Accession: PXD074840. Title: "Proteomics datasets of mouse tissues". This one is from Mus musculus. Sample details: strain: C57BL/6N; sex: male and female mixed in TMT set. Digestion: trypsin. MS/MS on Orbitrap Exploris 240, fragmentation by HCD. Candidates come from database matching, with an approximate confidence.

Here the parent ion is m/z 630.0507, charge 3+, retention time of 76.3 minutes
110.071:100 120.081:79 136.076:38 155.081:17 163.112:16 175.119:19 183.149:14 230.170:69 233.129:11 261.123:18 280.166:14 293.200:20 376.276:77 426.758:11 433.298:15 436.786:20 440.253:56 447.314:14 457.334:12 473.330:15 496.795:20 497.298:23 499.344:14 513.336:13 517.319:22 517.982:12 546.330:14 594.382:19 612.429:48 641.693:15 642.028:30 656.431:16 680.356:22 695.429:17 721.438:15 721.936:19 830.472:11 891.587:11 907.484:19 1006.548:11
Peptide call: K[TMT6plex]VQAILVNIFGGIMR
Certainty: 0.50
Next best: [TMT6plex]-KVQAILVNIFGGIMR (confidence 0.30); anything else (confidence 0.20)
The site of the modification is ambiguous.
Neutral mass: 1887.130 Da
Fragment assignments for the first candidate:
175.119,y1
680.356,y6
907.484,y8
1006.548,y9
457.334,b2
293.200,b3²⁺
656.431,b4
120.081,Imm-F
230.170,cleaved tag